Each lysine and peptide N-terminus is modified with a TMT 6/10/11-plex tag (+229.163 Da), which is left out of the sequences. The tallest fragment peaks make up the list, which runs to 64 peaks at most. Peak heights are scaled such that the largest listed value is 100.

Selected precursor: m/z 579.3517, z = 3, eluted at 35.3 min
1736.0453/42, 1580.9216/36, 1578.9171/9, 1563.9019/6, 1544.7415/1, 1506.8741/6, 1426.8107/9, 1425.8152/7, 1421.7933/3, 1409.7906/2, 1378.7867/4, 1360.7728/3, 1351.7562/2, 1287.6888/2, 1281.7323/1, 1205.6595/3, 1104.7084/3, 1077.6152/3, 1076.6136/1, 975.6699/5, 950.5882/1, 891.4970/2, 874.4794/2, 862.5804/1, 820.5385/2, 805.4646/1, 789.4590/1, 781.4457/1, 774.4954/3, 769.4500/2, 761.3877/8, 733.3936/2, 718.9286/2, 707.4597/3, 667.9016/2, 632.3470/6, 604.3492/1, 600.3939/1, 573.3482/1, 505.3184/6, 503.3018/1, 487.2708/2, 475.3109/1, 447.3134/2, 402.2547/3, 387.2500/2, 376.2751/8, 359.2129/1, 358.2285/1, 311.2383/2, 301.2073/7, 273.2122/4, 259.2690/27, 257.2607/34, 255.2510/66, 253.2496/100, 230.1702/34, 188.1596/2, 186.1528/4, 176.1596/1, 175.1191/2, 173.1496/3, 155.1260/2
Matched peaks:
1736.0453: parent
230.1702: whole tag
761.3877: b5
376.2751: y1
301.2073: b1
505.3184: y2
632.3470: b4
975.6699: y4
273.2122: a1
1360.7728: b8
402.2547: b2
1104.7084: y5
733.3936: a5
874.4794: b6
667.9016: y7^2+
503.3018: b3
862.5804: y3
573.3482: parent-H2O^3+
604.3492: a4
475.3109: a3
Proposed peptide: ATTEELKEK (90%)
Modified residues: only the fixed ones
Formula: C68[13C]12H137N14[15N]3O24
Precursor mass error: -0.2 ppm
Intensity explained: 28%
Bond coverage: 8 of 8
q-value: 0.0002
Source protein: Uncharacterized protein (KIW84_032929, A0A9D4XYV0)
Organism: Pisum sativum
Measured neutral mass: 1735.033 Da

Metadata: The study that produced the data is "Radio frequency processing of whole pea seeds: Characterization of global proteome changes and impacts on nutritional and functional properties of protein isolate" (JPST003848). Organism: Lathyrus oleraceus subsp. oleraceus. Conditions of this sample: material: seed protein isolate. Proteolysis: trypsin. Which instrument? Q Exactive.